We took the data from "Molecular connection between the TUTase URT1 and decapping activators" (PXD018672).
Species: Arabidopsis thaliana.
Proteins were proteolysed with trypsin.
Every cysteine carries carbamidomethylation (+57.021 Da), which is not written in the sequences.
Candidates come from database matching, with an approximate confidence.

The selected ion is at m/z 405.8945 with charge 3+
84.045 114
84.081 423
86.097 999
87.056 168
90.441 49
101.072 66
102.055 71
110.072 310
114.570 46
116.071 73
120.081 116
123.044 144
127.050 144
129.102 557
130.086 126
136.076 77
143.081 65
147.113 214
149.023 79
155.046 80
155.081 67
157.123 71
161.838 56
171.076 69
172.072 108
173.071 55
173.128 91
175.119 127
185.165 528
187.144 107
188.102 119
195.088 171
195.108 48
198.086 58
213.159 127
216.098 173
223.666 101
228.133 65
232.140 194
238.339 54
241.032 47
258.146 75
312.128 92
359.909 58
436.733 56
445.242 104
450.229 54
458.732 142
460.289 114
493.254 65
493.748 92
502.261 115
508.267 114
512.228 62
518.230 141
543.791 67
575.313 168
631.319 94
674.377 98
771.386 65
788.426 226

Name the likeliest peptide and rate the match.
VLNTNVDGKQK
Posterior probability: 0.99

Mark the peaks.
Imm-Q-NH3 84.045, Imm-K-NH3 84.081, Imm-L/I 86.097, Imm-N 87.056, Imm-Q 101.072, y1-H2O 129.102, y1-NH3 130.086, y1 147.113, a2 185.165, b2 213.159, y2-NH3 258.146, y8-NH3²⁺ 436.733, y8²⁺ 445.242, y4 460.289, y9-H2O²⁺ 493.254, y9-NH3²⁺ 493.748, y9²⁺ 502.261, y5 575.313, y6 674.377, y7-NH3 771.386, y7 788.426

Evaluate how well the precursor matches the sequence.
m/z (calc) = 405.8946; error = -0.2 ppm.

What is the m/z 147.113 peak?
m/z 147.113 is due to y1, that is, the last residue (K), charge 1+.